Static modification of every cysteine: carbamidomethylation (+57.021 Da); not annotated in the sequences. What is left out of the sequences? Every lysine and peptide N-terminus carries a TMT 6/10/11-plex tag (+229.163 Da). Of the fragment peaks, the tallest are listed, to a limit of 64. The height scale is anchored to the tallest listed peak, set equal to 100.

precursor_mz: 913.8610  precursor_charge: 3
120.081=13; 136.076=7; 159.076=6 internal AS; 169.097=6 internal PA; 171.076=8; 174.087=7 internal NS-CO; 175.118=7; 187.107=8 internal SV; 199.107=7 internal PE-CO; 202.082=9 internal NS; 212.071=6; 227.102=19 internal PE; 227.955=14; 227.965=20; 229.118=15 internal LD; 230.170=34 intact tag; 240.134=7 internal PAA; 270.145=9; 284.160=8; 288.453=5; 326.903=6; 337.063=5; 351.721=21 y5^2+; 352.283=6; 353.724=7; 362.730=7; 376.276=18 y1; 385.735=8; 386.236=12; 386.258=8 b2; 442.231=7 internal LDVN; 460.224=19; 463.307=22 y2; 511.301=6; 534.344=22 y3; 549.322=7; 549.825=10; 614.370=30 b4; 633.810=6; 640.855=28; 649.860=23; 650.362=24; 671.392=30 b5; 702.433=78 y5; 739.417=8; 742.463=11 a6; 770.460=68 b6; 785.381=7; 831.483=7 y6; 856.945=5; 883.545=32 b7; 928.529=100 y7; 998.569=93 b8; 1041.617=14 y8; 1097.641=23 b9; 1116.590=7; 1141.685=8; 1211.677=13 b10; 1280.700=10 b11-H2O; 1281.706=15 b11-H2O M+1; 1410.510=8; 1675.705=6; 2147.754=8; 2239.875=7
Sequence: GVLDGVLDVNSLTSVIPEPAASK [0.90]
Mods: only the fixed ones
Theoretical neutral mass: 2738.5472 Da
Bonds covered: 15 of 22
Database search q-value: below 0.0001
Protein match: Protein outspread (osp, Q27421)
Protein positions: 547-569
Residues whose order the peaks leave open: G1-V2, L3-D4, S11-V15, P19-A20

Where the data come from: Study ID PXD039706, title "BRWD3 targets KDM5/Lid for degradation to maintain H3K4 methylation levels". The sample analysed here came from Drosophila melanogaster. Digested with trypsin. Spectra were recorded on Orbitrap Fusion using HCD fragmentation.